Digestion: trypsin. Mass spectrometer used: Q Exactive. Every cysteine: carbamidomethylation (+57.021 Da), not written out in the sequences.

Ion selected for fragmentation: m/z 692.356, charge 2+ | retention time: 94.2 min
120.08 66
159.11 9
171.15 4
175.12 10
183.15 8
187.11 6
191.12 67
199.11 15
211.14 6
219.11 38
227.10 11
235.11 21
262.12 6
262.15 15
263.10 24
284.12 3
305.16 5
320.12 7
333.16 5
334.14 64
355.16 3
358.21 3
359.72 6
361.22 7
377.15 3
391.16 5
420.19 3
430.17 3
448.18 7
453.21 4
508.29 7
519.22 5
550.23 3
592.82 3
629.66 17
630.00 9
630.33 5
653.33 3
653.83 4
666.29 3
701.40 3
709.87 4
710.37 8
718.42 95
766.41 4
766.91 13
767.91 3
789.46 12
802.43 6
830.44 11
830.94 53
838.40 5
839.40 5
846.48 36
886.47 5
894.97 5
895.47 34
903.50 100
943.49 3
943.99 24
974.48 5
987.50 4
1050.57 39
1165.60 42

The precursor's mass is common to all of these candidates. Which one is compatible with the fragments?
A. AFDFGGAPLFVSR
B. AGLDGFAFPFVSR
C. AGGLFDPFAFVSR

Option A.

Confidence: 99%
Peak labels:
* 175.12 = y1
* 262.15 = y2
* 361.22 = y3
* 508.29 = y4
* 718.42 = y6
* 359.72 = y6++
* 789.46 = y7
* 846.48 = y8
* 903.50 = y9
* 1050.57 = y10
* 1165.60 = y11
* 219.11 = b2
* 334.14 = b3
* 666.29 = b7
* 701.40 = y6-NH3
* 191.12 = a2
* 159.11 = int. VS-CO
* 183.15 = int. PL-CO
* 187.11 = int. VS
* 211.14 = int. PL
* 235.11 = int. FD-CO
* 262.12 = int. FGG
* 263.10 = int. FD
* 320.12 = int. DFG
* 333.16 = int. FGGA
* 358.21 = int. PLF
* 377.15 = int. DFGG
* 120.08 = immonium F